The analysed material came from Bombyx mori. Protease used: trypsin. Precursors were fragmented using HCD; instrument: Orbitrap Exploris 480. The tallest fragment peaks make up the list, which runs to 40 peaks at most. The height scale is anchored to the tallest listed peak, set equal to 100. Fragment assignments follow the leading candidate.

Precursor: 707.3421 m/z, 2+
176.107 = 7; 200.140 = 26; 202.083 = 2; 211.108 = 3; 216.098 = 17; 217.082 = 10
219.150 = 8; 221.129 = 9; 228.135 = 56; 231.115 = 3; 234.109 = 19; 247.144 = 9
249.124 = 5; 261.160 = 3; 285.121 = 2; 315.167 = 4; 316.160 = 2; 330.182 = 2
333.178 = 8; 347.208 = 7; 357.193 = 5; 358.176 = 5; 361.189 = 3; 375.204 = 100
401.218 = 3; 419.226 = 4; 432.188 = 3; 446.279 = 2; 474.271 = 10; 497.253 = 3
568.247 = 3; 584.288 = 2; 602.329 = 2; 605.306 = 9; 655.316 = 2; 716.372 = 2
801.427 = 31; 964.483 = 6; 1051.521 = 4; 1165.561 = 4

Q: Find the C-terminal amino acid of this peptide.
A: Lysine, symbol K.

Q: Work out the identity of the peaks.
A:
y4: 419.226
y5 +W: 605.306
y7 +PV: 801.427
y7++: 401.218
y8 +Y: 964.483
y9 +S: 1051.521
y10 +N: 1165.561
b2 +FT: 249.124
y2-H2O: 200.140
b2-H2O: 231.115
b4-H2O: 432.188
a2: 221.129
int PVWN: 497.253
int PVWNS: 584.288

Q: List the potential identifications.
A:
* FTNSYPVWNSAK	confident